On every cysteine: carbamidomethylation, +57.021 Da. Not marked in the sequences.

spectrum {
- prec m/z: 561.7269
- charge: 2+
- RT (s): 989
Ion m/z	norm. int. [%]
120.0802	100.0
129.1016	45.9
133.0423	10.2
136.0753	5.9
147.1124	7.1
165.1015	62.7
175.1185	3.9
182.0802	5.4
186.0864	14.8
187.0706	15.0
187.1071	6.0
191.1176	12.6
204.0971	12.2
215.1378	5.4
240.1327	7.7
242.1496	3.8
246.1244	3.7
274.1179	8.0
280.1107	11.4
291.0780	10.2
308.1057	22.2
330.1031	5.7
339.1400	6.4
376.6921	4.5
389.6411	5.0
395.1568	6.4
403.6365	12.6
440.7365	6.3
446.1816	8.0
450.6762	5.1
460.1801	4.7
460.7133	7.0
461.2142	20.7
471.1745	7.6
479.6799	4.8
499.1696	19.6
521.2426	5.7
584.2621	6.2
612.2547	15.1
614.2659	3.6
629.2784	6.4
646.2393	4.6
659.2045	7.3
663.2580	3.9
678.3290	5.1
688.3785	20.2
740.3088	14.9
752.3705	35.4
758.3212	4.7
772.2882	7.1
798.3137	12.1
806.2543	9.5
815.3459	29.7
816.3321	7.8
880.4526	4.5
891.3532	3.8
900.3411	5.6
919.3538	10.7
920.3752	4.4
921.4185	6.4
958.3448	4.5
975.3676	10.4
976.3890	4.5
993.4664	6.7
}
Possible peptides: {"FCGGSHCLQG": "99%"}
PTMs: only the fixed ones | Chemical formula: C45H67N15O15S2 | Calculated mass: 1121.4382 Da | Share of listed intensity explained: 41% | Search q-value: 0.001 | Protein: DUF19 domain-containing protein (CELE_T19B10.2, Q22562) | Location: 359-368 | Species: Caenorhabditis elegans | Observed mass: 1121.439 Da | Order not fixed by the main ion series: G4-S5, Q9-G10
Fragment ions: {"imm. F": 120.0802, "y8": 815.3459, "b2": 308.1057, "y2-NH3": 187.0706, "y7-H2O": 740.3088, "y2-H2O": 186.0864, "b7++": 403.6365, "y2": 204.0971, "y8-NH3": 798.3137, "a2": 280.1107, "b8": 919.3538, "y9": 975.3676, "imm. C(cam)": 133.0423, "internal-GGSH": 339.1400, "y9-NH3++": 479.6799, "b8++": 460.1801, "y7": 758.3212, "b6": 646.2393, "y9-NH3": 958.3448, "a8": 891.3532, "y5": 614.2659}

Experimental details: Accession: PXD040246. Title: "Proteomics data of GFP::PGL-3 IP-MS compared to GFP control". Sample origin: Caenorhabditis elegans. Experimental condition: material: embryos; treatment: heat stress (26 °C); extract: GFP-Trap immunoprecipitation. Enzyme: trypsin. The mass spectrometer used was Orbitrap Exploris 480, with HCD as the fragmentation method.